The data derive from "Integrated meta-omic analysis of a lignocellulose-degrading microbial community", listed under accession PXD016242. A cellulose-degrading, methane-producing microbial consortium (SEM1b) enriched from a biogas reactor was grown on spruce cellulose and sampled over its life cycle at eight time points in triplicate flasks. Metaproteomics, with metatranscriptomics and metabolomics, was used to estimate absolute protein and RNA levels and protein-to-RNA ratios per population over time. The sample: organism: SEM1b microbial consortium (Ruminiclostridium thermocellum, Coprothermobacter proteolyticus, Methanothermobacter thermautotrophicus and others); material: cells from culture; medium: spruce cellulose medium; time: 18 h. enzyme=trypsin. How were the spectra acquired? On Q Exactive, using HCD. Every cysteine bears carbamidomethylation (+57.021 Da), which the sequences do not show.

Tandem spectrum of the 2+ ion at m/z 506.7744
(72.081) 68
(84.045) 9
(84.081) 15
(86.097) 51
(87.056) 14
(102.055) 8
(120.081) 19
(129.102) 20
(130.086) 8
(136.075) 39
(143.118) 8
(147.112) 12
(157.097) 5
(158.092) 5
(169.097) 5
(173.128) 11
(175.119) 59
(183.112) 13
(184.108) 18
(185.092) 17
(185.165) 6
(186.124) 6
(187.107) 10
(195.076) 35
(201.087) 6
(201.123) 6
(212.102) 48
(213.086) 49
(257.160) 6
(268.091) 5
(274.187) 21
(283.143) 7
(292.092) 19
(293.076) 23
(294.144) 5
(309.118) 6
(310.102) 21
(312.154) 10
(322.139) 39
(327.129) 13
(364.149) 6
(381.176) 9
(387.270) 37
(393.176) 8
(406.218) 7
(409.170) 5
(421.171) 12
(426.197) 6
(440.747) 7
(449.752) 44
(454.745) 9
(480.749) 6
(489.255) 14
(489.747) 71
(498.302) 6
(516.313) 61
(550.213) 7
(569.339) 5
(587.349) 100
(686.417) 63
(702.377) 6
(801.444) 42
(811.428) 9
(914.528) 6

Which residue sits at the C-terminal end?
R, arginine.

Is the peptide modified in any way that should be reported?
No, there is none to report.

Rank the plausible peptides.
NPDVAELVR (prob. 0.99)

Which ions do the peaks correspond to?
175.119 -> y1 +R, 274.187 -> y2 +V, 387.270 -> y3 +L, 516.313 -> y4 +E, 587.349 -> y5 +A, 686.417 -> y6 +V, 801.444 -> y7 +D, 449.752 -> y8^2 +P, 212.102 -> b2 +NP, 327.129 -> b3 +D, 426.197 -> b4 +V, 158.092 -> y1-17, 257.160 -> y2-17, 498.302 -> y4-18, 569.339 -> y5-18, 440.747 -> y8-18^2, 195.076 -> b2-17, 309.118 -> b3-18, 310.102 -> b3-17, 409.170 -> b4-17, 87.056 -> a1, 184.108 -> a2, 185.092 -> PD-28 internal, 201.087 -> AE internal, 213.086 -> PD internal, 312.154 -> PDV internal, 72.081 -> imm(V), 84.045 -> imm(E-18), 86.097 -> imm(L/I), 102.055 -> imm(E)

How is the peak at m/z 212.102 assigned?
m/z 212.102 corresponds to b2, i.e. the first 2 residues (NP), charge 1+.

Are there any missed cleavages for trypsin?
No missed cleavages.

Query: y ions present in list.
y1, y2, y3, y4, y5, y6, y7 and y8.

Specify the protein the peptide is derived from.
Argininosuccinate lyase (argH, A3DBU0, Acetivibrio thermocellus), residues 284 to 292 (not unique: other genes encoding it, 1).